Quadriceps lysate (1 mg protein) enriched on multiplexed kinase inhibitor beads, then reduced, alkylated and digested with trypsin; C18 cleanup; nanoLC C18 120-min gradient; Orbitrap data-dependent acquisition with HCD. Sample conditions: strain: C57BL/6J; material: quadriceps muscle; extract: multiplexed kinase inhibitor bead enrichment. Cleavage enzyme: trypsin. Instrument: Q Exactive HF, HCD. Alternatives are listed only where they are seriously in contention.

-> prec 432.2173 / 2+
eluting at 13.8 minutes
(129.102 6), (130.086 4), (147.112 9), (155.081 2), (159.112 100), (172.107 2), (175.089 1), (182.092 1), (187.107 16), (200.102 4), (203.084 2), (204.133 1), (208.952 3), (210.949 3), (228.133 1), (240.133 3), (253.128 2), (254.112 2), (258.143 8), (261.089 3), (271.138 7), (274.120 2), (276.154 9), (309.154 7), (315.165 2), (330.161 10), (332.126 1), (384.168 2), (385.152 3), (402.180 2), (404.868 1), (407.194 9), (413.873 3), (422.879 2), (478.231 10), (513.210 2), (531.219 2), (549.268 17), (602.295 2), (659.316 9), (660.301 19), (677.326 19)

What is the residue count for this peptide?
It has 8 residues.

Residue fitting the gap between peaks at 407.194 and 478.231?
The difference is 71.037, which corresponds to alanine (A), residue mass 71.037.

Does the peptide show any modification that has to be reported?
No.

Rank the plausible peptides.
SVQAAMEK - 0.99

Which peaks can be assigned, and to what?
159.11: a2
660.30: y6-17
677.33: y6
549.27: y5
187.11: b2
478.23: y4
330.16: y6-18^2
147.11: y1
659.32: y6-18
276.15: y2
407.19: y3
258.14: y2-18
271.14: internal QAA
129.10: y1-18
200.10: internal QA
130.09: y1-17
261.09: internal ME
315.17: b3
172.11: internal QA-28
203.08: internal AM
402.18: internal QAAM
274.12: internal AAM
228.13: internal VQ
332.13: internal AME
175.09: internal AM-28